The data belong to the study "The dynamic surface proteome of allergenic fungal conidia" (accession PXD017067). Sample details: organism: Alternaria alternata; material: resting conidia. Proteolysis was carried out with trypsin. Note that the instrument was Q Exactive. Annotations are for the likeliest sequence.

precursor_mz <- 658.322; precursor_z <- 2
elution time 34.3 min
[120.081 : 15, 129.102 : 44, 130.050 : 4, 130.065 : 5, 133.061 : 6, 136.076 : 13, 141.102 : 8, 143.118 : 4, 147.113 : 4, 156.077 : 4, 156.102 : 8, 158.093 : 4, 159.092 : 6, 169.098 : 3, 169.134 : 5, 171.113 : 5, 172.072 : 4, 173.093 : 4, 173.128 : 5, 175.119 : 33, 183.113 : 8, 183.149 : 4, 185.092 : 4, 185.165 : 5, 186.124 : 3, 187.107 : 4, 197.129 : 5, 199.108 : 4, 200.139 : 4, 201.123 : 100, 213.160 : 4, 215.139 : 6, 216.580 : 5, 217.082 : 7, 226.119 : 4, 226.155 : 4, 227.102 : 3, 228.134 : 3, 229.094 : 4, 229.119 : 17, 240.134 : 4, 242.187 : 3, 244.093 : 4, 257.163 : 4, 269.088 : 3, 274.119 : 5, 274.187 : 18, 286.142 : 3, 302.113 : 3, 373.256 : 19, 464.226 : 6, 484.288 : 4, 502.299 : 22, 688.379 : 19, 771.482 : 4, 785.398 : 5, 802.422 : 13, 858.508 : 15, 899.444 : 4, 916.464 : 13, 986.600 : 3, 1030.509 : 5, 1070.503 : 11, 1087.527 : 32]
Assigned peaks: int. IG-CO (143.118); y1-NH3 (158.093); imm. W (159.092); int. IG (171.113); int. GN (172.072); y1 (175.119); a2 (201.123); int. NN (229.094); b2 (229.119); y2-NH3 (257.163); y2 (274.187); b3 (286.142); y3 (373.256); y4-H2O (484.288); y4 (502.299); y5 (688.379); y6-NH3 (785.398); y6 (802.422); y7-NH3 (899.444); y7 (916.464); y8 (1030.509); y9-NH3 (1070.503); y9 (1087.527)
Top candidate: DIGNNNWEVVR
Confidence: secure, 99%
Lower-ranked matches: -
Mods: none
Calculated monoisotopic mass: 1314.6317 Da
Matched intensity: 58%
From protein: Uncharacterized protein (AA0117_g2692, A0A177DSR9)
Residues: 159-169
Specificity: one end was not made by the enzyme